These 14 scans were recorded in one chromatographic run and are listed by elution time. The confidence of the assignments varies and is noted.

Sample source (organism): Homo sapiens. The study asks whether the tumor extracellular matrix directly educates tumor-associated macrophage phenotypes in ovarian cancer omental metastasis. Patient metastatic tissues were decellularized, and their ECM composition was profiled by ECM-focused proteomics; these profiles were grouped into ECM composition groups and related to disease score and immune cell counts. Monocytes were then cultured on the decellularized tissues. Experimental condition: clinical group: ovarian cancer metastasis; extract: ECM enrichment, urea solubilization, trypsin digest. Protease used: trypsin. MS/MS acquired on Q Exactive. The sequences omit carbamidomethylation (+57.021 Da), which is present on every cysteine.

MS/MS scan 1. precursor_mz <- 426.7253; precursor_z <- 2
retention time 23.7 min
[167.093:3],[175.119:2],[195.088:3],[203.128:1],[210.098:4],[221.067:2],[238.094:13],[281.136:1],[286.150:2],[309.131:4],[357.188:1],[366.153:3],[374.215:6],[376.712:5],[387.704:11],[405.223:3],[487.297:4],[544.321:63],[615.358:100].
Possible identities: {"[Carbamyl]-GHAGLAGAR": "highly likely"}
Peaks accounted for:
[167.093:3] = unassigned,[175.119:2] = y_1,[195.088:3] = unassigned,[203.128:1] = unassigned,[210.098:4] = a_2,[221.067:2] = unassigned,[238.094:13] = b_2,[281.136:1] = a_3,[286.150:2] = y_3-NH3,[309.131:4] = b_3,[357.188:1] = y_4-NH3,[366.153:3] = b_4,[374.215:6] = y_4,[376.712:5] = y_8++,[387.704:11] = unassigned,[405.223:3] = unassigned,[487.297:4] = y_5,[544.321:63] = y_6,[615.358:100] = y_7.

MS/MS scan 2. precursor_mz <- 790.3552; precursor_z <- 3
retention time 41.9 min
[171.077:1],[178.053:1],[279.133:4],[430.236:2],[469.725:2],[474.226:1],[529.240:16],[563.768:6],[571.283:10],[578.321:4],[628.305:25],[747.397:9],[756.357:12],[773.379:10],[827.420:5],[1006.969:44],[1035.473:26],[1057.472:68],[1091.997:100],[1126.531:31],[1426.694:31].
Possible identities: {"GEP[Oxidation]GP[Oxidation]GGRP[Oxidation]GFPGTP[Oxidation]GMQGPP[Oxidation]GER": "less likely", "GEP[Oxidation]GPGGRP[Oxidation]GFP[Oxidation]GTP[Oxidation]GMQGPP[Oxidation]GER": "less likely", "GEP[Oxidation]GP[Oxidation]GGRPGFP[Oxidation]GTP[Oxidation]GMQGPP[Oxidation]GER": "less likely"}
The fragments leave the site open.
Peaks accounted for (top candidate):
[171.077:1] = int P[Oxidation]G,[178.053:1] = unassigned,[279.133:4] = unassigned,[430.236:2] = unassigned,[469.725:2] = unassigned,[474.226:1] = y_4,[529.240:16] = b_11++,[563.768:6] = unassigned,[571.283:10] = y_5,[578.321:4] = unassigned,[628.305:25] = y_6,[747.397:9] = unassigned,[756.357:12] = y_7,[773.379:10] = unassigned,[827.420:5] = unassigned,[1006.969:44] = y_20++,[1035.473:26] = y_21++,[1057.472:68] = b_11,[1091.997:100] = y_22++,[1126.531:31] = unassigned,[1426.694:31] = unassigned.

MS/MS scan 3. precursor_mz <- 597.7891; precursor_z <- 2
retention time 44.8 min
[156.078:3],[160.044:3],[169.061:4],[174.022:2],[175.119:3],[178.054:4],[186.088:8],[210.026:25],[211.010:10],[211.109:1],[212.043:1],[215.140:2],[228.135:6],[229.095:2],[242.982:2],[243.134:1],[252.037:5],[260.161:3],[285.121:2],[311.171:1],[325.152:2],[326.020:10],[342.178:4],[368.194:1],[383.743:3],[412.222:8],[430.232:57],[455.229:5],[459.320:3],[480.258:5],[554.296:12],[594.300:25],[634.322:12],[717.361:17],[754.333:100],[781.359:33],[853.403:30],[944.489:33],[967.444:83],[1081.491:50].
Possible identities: {"INNVCNFASR": "almost certain"}
Peaks accounted for:
[156.078:3] = unassigned,[160.044:3] = unassigned,[169.061:4] = unassigned,[174.022:2] = unassigned,[175.119:3] = y_1,[178.054:4] = unassigned,[186.088:8] = unassigned,[210.026:25] = unassigned,[211.010:10] = unassigned,[211.109:1] = b_2-NH3,[212.043:1] = unassigned,[215.140:2] = unassigned,[228.135:6] = b_2,[229.095:2] = int NN,[242.982:2] = unassigned,[243.134:1] = unassigned,[252.037:5] = unassigned,[260.161:3] = unassigned,[285.121:2] = unassigned,[311.171:1] = unassigned,[325.152:2] = b_3-NH3,[326.020:10] = unassigned,[342.178:4] = b_3,[368.194:1] = unassigned,[383.743:3] = unassigned,[412.222:8] = unassigned,[430.232:57] = unassigned,[455.229:5] = unassigned,[459.320:3] = unassigned,[480.258:5] = y_4,[554.296:12] = unassigned,[594.300:25] = y_5,[634.322:12] = unassigned,[717.361:17] = unassigned,[754.333:100] = y_6,[781.359:33] = unassigned,[853.403:30] = y_7,[944.489:33] = unassigned,[967.444:83] = y_8,[1081.491:50] = y_9.

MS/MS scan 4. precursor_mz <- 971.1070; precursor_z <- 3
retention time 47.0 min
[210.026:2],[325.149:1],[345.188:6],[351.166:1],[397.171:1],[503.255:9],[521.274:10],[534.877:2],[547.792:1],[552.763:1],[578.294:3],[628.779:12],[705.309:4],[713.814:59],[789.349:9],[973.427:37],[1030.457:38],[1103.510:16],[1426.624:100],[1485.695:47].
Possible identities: {"GPP[Oxidation]GPVGPP[Oxidation]GSNGPVGEP[Oxidation]GPEGP[Oxidation]AGNDGTP[Oxidation]GR": "less likely"}
Peaks accounted for:
[210.026:2] = unassigned,[325.149:1] = b_4,[345.188:6] = y_3,[351.166:1] = unassigned,[397.171:1] = int EP[Oxidation]GP,[503.255:9] = y_5,[521.274:10] = b_6,[534.877:2] = unassigned,[547.792:1] = unassigned,[552.763:1] = unassigned,[578.294:3] = b_7,[628.779:12] = y_13++,[705.309:4] = unassigned,[713.814:59] = y_15++,[789.349:9] = y_8,[973.427:37] = y_10,[1030.457:38] = y_11,[1103.510:16] = b_13,[1426.624:100] = y_15,[1485.695:47] = b_17.

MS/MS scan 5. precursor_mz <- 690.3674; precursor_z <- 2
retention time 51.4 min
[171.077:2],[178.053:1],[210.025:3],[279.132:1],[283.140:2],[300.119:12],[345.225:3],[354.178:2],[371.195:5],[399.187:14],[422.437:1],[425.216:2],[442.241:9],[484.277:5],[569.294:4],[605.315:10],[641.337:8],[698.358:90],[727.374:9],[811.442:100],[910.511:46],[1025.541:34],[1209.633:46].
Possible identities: {"GLP[Oxidation]GEVLGAQP[Oxidation]GPR": "less likely"}
Peaks accounted for:
[171.077:2] = int P[Oxidation]G,[178.053:1] = unassigned,[210.025:3] = unassigned,[279.132:1] = unassigned,[283.140:2] = unassigned,[300.119:12] = int P[Oxidation]GE,[345.225:3] = unassigned,[354.178:2] = unassigned,[371.195:5] = unassigned,[399.187:14] = int P[Oxidation]GEV,[422.437:1] = unassigned,[425.216:2] = y_4-NH3,[442.241:9] = y_4,[484.277:5] = unassigned,[569.294:4] = b_6,[605.315:10] = y_12++,[641.337:8] = y_6,[698.358:90] = y_7,[727.374:9] = unassigned,[811.442:100] = y_8,[910.511:46] = y_9,[1025.541:34] = unassigned,[1209.633:46] = y_12.

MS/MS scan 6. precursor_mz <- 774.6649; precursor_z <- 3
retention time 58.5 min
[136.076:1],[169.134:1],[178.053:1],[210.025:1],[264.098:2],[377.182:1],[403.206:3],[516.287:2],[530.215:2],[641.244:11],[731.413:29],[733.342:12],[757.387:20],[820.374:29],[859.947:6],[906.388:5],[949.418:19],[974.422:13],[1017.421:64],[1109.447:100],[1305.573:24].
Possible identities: {"[Carbamyl]-GYIGTHCGQPVCESGCLNGGR": "less likely"}
Peaks accounted for:
[136.076:1] = immonium Y,[169.134:1] = unassigned,[178.053:1] = unassigned,[210.025:1] = unassigned,[264.098:2] = b_2,[377.182:1] = b_3,[403.206:3] = y_4,[516.287:2] = y_5,[530.215:2] = unassigned,[641.244:11] = unassigned,[731.413:29] = unassigned,[733.342:12] = y_7,[757.387:20] = unassigned,[820.374:29] = y_8,[859.947:6] = unassigned,[906.388:5] = unassigned,[949.418:19] = y_9,[974.422:13] = unassigned,[1017.421:64] = b_9,[1109.447:100] = y_10,[1305.573:24] = y_12.

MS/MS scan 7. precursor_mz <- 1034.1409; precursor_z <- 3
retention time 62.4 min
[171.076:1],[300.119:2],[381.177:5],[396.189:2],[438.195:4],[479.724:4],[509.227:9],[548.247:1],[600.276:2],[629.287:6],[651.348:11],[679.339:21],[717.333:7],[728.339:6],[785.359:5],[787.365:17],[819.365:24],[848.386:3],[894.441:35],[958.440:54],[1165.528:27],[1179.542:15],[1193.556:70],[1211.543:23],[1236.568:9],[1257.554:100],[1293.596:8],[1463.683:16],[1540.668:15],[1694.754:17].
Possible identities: {"GLP[Oxidation]GPP[Oxidation]GAP[Oxidation]GPQGFQGPPGEP[Oxidation]GEP[Oxidation]GASGPM[Oxidation]GPR": "less likely"}
Peaks accounted for:
[171.076:1] = int P[Oxidation]G,[300.119:2] = int GEP[Oxidation],[381.177:5] = int P[Oxidation]GPP[Oxidation],[396.189:2] = int P[Oxidation]GPQ,[438.195:4] = int P[Oxidation]GPP[Oxidation]G,[479.724:4] = y_10++,[509.227:9] = unassigned,[548.247:1] = unassigned,[600.276:2] = int P[Oxidation]GPQGF,[629.287:6] = y_13++,[651.348:11] = a_8,[679.339:21] = b_8,[717.333:7] = y_7,[728.339:6] = unassigned,[785.359:5] = unassigned,[787.365:17] = y_17-CH4SO++,[819.365:24] = y_17++,[848.386:3] = unassigned,[894.441:35] = y_10-CH4SO,[958.440:54] = y_10,[1165.528:27] = unassigned,[1179.542:15] = y_25-CH4SO++,[1193.556:70] = y_13-CH4SO,[1211.543:23] = y_25++,[1236.568:9] = unassigned,[1257.554:100] = y_13,[1293.596:8] = unassigned,[1463.683:16] = b_16,[1540.668:15] = y_16,[1694.754:17] = y_18.

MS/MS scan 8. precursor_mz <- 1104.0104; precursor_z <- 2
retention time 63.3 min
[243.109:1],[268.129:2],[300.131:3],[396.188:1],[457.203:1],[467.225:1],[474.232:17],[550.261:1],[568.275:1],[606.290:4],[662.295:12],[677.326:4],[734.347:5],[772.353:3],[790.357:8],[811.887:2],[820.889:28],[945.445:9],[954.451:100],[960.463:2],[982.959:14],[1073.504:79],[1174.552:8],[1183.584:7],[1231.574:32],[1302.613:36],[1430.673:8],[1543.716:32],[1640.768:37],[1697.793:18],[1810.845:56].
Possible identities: {"GASGP[Oxidation]AGPP[Oxidation]GAQGPP[Oxidation]GLQGMP[Oxidation]GER": "less likely", "GASGPAGP[Oxidation]P[Oxidation]GAQGPP[Oxidation]GLQGMP[Oxidation]GER": "less likely", "GASGPAGPP[Oxidation]GAQGP[Oxidation]P[Oxidation]GLQGMP[Oxidation]GER": "less likely"}
The fragments leave the site open.
Peaks accounted for (top candidate):
[243.109:1] = unassigned,[268.129:2] = int GPP[Oxidation],[300.131:3] = unassigned,[396.188:1] = int QGPP[Oxidation],[457.203:1] = b_6,[467.225:1] = int PP[Oxidation]GAQ,[474.232:17] = y_4,[550.261:1] = unassigned,[568.275:1] = unassigned,[606.290:4] = unassigned,[662.295:12] = y_6,[677.326:4] = unassigned,[734.347:5] = unassigned,[772.353:3] = y_7-H2O,[790.357:8] = y_7,[811.887:2] = unassigned,[820.889:28] = unassigned,[945.445:9] = unassigned,[954.451:100] = unassigned,[960.463:2] = y_9,[982.959:14] = unassigned,[1073.504:79] = y_10,[1174.552:8] = unassigned,[1183.584:7] = unassigned,[1231.574:32] = unassigned,[1302.613:36] = unassigned,[1430.673:8] = unassigned,[1543.716:32] = unassigned,[1640.768:37] = unassigned,[1697.793:18] = unassigned,[1810.845:56] = unassigned.

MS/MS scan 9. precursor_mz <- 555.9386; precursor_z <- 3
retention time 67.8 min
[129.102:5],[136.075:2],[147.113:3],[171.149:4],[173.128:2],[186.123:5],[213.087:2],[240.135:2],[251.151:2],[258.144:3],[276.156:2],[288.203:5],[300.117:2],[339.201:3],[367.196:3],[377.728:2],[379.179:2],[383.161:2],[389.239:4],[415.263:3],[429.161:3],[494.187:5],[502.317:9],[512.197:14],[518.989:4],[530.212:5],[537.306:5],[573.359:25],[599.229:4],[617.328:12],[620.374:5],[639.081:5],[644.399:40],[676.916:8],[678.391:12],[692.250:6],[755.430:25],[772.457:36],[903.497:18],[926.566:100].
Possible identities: {"ETN[Deamidated]TTSQMQAALLEK": "highly likely"}
Peaks accounted for:
[129.102:5] = y_1-H2O,[136.075:2] = unassigned,[147.113:3] = y_1,[171.149:4] = unassigned,[173.128:2] = unassigned,[186.123:5] = unassigned,[213.087:2] = b_2-H2O,[240.135:2] = unassigned,[251.151:2] = unassigned,[258.144:3] = y_2-H2O,[276.156:2] = y_2,[288.203:5] = unassigned,[300.117:2] = unassigned,[339.201:3] = unassigned,[367.196:3] = unassigned,[377.728:2] = y_7-H2O++,[379.179:2] = unassigned,[383.161:2] = unassigned,[389.239:4] = y_3,[415.263:3] = unassigned,[429.161:3] = b_4-H2O,[494.187:5] = unassigned,[502.317:9] = y_4,[512.197:14] = unassigned,[518.989:4] = unassigned,[530.212:5] = b_5-H2O,[537.306:5] = unassigned,[573.359:25] = y_5,[599.229:4] = unassigned,[617.328:12] = unassigned,[620.374:5] = unassigned,[639.081:5] = unassigned,[644.399:40] = y_6,[676.916:8] = unassigned,[678.391:12] = unassigned,[692.250:6] = unassigned,[755.430:25] = y_7-NH3,[772.457:36] = y_7,[903.497:18] = y_8,[926.566:100] = unassigned.

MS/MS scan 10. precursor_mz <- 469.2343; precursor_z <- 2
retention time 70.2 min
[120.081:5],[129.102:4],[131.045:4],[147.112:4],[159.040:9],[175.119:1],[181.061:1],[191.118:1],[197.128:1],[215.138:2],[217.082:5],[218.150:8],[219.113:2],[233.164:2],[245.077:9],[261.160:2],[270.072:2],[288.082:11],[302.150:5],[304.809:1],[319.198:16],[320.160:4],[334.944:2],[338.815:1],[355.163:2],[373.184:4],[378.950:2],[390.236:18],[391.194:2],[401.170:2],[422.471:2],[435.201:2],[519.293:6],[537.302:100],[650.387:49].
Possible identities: {"[Carbamyl]-DEIFATAK": "highly likely"}
Peaks accounted for:
[120.081:5] = immonium F,[129.102:4] = y_1-H2O,[131.045:4] = a_1,[147.112:4] = y_1,[159.040:9] = b_1,[175.119:1] = unassigned,[181.061:1] = unassigned,[191.118:1] = int FA-CO,[197.128:1] = unassigned,[215.138:2] = unassigned,[217.082:5] = unassigned,[218.150:8] = y_2,[219.113:2] = int FA,[233.164:2] = int IF-CO,[245.077:9] = unassigned,[261.160:2] = int IF,[270.072:2] = b_2-H2O,[288.082:11] = b_2,[302.150:5] = int FAT-H2O,[304.809:1] = unassigned,[319.198:16] = y_3,[320.160:4] = int FAT,[334.944:2] = unassigned,[338.815:1] = unassigned,[355.163:2] = unassigned,[373.184:4] = unassigned,[378.950:2] = unassigned,[390.236:18] = y_4,[391.194:2] = unassigned,[401.170:2] = b_3,[422.471:2] = unassigned,[435.201:2] = unassigned,[519.293:6] = y_5-H2O,[537.302:100] = y_5,[650.387:49] = y_6.

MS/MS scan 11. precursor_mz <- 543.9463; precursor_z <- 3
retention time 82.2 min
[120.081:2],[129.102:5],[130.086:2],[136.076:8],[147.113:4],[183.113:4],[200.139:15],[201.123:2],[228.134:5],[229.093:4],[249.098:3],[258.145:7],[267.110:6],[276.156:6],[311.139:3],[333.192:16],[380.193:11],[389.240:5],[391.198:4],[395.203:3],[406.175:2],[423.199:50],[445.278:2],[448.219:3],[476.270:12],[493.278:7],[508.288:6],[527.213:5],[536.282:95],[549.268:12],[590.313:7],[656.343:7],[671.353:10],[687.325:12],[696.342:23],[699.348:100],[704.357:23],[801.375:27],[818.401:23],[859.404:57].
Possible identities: {"[Carbamyl]-LEHLYLNNNSIEK": "highly likely"}
Peaks accounted for:
[120.081:2] = unassigned,[129.102:5] = a_1,[130.086:2] = y_1-NH3,[136.076:8] = immonium Y,[147.113:4] = y_1,[183.113:4] = int SI-H2O,[200.139:15] = int LN-CO,[201.123:2] = int SI,[228.134:5] = int LN,[229.093:4] = int NN,[249.098:3] = int EH-H2O,[258.145:7] = a_2,[267.110:6] = int EH,[276.156:6] = y_2,[311.139:3] = unassigned,[333.192:16] = unassigned,[380.193:11] = int EHL,[389.240:5] = y_3,[391.198:4] = int YLN,[395.203:3] = a_3,[406.175:2] = unassigned,[423.199:50] = b_3,[445.278:2] = unassigned,[448.219:3] = unassigned,[476.270:12] = y_4,[493.278:7] = unassigned,[508.288:6] = a_4,[527.213:5] = unassigned,[536.282:95] = b_4,[549.268:12] = unassigned,[590.313:7] = y_5,[656.343:7] = unassigned,[671.353:10] = a_5,[687.325:12] = y_6-NH3,[696.342:23] = unassigned,[699.348:100] = b_5,[704.357:23] = y_6,[801.375:27] = y_7-NH3,[818.401:23] = y_7,[859.404:57] = unassigned.

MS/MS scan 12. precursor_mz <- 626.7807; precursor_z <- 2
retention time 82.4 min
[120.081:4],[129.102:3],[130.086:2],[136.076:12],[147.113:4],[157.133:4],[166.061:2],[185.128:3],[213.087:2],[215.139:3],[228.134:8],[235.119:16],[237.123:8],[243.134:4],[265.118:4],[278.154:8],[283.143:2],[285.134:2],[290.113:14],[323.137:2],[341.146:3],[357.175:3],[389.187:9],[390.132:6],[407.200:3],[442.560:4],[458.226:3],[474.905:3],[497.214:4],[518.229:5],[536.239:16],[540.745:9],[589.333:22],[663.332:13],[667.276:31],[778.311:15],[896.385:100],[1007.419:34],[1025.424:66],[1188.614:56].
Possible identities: {"[Carbamyl]-ALETQMEEMK": "highly likely"}
Peaks accounted for:
[120.081:4] = unassigned,[129.102:3] = y_1-H2O,[130.086:2] = y_1-NH3,[136.076:12] = unassigned,[147.113:4] = y_1,[157.133:4] = unassigned,[166.061:2] = unassigned,[185.128:3] = unassigned,[213.087:2] = unassigned,[215.139:3] = int LE-CO,[228.134:8] = b_2,[235.119:16] = unassigned,[237.123:8] = unassigned,[243.134:4] = int LE,[265.118:4] = unassigned,[278.154:8] = y_2,[283.143:2] = unassigned,[285.134:2] = unassigned,[290.113:14] = unassigned,[323.137:2] = unassigned,[341.146:3] = unassigned,[357.175:3] = b_3,[389.187:9] = y_3-H2O,[390.132:6] = int MEE,[407.200:3] = y_3,[442.560:4] = unassigned,[458.226:3] = b_4,[474.905:3] = unassigned,[497.214:4] = unassigned,[518.229:5] = y_4-H2O,[536.239:16] = y_4,[540.745:9] = unassigned,[589.333:22] = unassigned,[663.332:13] = unassigned,[667.276:31] = y_5,[778.311:15] = y_6-NH3,[896.385:100] = y_7,[1007.419:34] = y_8-H2O,[1025.424:66] = y_8,[1188.614:56] = unassigned.

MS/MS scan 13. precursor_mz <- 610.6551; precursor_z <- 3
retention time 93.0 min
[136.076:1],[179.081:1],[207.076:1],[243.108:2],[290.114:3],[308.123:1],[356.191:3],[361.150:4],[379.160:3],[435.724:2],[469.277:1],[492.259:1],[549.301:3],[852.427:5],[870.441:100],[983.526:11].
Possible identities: {"[Carbamyl]-YTAILNQIPSHSSSIR": "about even"}
Peaks accounted for:
[136.076:1] = immonium Y,[179.081:1] = a_1,[207.076:1] = b_1,[243.108:2] = int NQ,[290.114:3] = b_2-H2O,[308.123:1] = b_2,[356.191:3] = int LNQ,[361.150:4] = b_3-H2O,[379.160:3] = b_3,[435.724:2] = y_8++,[469.277:1] = int ILNQ,[492.259:1] = unassigned,[549.301:3] = y_5,[852.427:5] = y_8-H2O,[870.441:100] = y_8,[983.526:11] = y_9.

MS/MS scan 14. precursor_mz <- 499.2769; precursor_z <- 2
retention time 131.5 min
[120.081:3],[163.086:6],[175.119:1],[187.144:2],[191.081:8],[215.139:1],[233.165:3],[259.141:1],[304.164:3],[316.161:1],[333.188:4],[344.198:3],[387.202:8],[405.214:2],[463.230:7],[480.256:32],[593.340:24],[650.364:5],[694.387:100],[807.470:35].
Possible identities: {"[Carbamyl]-FITIFGTR": "highly likely"}
Peaks accounted for:
[120.081:3] = immonium F,[163.086:6] = a_1,[175.119:1] = y_1,[187.144:2] = int IT-CO,[191.081:8] = b_1,[215.139:1] = int IT,[233.165:3] = unassigned,[259.141:1] = y_2-NH3,[304.164:3] = b_2,[316.161:1] = y_3-NH3,[333.188:4] = y_3,[344.198:3] = unassigned,[387.202:8] = b_3-H2O,[405.214:2] = b_3,[463.230:7] = y_4-NH3,[480.256:32] = y_4,[593.340:24] = y_5,[650.364:5] = unassigned,[694.387:100] = y_6,[807.470:35] = y_7.